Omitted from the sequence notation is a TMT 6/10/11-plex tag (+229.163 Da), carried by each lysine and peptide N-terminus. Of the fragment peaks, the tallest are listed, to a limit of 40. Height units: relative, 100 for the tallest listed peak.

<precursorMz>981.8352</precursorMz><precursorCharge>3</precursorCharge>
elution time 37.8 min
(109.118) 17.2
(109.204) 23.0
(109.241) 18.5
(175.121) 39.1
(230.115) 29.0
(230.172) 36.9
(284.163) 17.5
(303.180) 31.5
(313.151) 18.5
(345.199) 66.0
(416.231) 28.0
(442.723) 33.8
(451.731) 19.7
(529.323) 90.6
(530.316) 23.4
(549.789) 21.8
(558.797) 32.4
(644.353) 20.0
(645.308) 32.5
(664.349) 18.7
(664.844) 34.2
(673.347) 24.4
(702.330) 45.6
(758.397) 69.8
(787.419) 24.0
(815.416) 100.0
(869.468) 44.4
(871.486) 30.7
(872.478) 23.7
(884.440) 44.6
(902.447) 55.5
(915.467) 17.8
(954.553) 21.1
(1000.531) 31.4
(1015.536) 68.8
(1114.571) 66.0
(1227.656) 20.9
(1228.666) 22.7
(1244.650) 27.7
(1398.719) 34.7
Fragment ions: 175.121 y1; 303.180 y2; 530.316 y4; 644.353 y5; 758.397 y6; 871.486 y7; 1000.531 y8; 1114.571 y9; 1227.656 y10; 1398.719 y12; 345.199 b1; 645.308 b4; 702.330 b5; 815.416 b6; 902.447 b7; 1015.536 b8; 1244.650 b10; 884.440 b7-18; 787.419 a6; 230.115 int TQ; 230.172 tag ion; 1228.666 y10+i
First choice: N(+0.98)ANDGISLTQTAEGNLNEINNNLQR
ID confidence: 98%
Modified residues: deamidation on N1 | Monoisotopic mass: 2942.4533 Da | Cleavages seen: 17 of 24 | Observed mass: 2942.484 Da

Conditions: TMT-labelled peptides; LC-MS/MS with Top10 HCD, isolation window 2, stepped collision energy 45, 60 min gradient. The proteins underwent trypsin digestion. Fragmentation mode: HCD.